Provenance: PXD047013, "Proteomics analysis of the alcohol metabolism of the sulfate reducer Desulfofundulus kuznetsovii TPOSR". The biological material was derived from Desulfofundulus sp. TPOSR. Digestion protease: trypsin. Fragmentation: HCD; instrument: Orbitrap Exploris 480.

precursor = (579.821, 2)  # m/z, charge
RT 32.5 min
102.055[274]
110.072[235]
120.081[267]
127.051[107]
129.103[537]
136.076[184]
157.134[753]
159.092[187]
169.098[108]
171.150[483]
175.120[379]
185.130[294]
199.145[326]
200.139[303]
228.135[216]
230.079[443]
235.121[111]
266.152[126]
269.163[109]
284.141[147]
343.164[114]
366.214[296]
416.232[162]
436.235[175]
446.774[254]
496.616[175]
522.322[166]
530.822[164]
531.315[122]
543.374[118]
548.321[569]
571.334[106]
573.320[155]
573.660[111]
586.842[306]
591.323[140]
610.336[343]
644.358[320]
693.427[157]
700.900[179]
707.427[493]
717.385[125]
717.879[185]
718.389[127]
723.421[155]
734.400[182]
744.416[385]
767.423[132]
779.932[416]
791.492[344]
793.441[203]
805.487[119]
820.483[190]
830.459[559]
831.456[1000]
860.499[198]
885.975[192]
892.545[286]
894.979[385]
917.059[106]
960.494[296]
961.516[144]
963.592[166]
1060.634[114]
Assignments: 831.456 -> y6 | 548.321 -> y4 | 171.150 -> a2 | 175.120 -> y1 | 199.145 -> b2 | 960.494 -> y7 | 102.055 -> immonium E | 159.092 -> immonium W | 136.076 -> immonium Y | 734.400 -> y5 | 416.232 -> y6++ | 266.152 -> y4-NH3++
Rank 1: VVEPWPLYR
Confidence: very strong, 99%
Mods: none; Elemental formula: C57H83N13O13; Theoretical neutral mass: 1157.6233 Da; Cleavages seen: 5 of 8; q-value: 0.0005; Observed mass: 1157.627 Da; Order taken from the database: P6-Y8